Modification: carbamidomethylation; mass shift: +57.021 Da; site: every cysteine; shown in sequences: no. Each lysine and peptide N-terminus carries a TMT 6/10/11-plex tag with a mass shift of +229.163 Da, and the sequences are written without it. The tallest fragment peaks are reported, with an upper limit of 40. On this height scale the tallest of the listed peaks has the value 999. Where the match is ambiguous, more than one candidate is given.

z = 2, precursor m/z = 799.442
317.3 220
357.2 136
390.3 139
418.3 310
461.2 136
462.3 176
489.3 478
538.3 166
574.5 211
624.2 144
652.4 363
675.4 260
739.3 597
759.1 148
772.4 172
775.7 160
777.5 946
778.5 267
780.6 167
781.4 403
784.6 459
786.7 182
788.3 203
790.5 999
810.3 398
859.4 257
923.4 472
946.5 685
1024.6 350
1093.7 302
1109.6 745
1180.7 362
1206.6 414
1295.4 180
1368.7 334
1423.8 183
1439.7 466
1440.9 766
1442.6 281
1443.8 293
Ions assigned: 574.5: y5, 675.4: y6 +T, 788.3: y7 +L, 859.4: y8 +A, 946.5: y9 +S, 1109.6: y10 +Y, 1180.7: y11 +A, 317.3: b1 +S, 418.3: b2 +T, 489.3: b3 +A, 652.4: b4 +Y, 739.3: b5 +S, 810.3: b6 +A, 923.4: b7 +L, 1024.6: b8 +T, 1423.8: b12, 357.2: y3-NH3, 1206.6: b10-H2O, 390.3: a2, 461.2: a3, 624.2: a4, 790.5: parent-H2O++
Ranking:
1. STAYSALTSIAQR (prob. 99%)
Formula: C66[13C]4H117N18[15N]O23; Explained intensity: 58%; Backbone bonds with an ion: 9 of 12; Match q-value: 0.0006; From protein: Cytosolic Fe-S cluster assembly factor NUBP2 (Nubp2, Q9R061); Location: 253-265; Observed mass: 1596.869 Da; Residues whose order the peaks leave open: S9-Q12

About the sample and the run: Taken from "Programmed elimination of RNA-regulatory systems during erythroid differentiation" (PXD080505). Species in the dataset: Homo sapiens and Mus musculus. Proteins were cut into peptides with trypsin. Which fragmentation method? CID. Fragment tolerance: 0.5 m/z.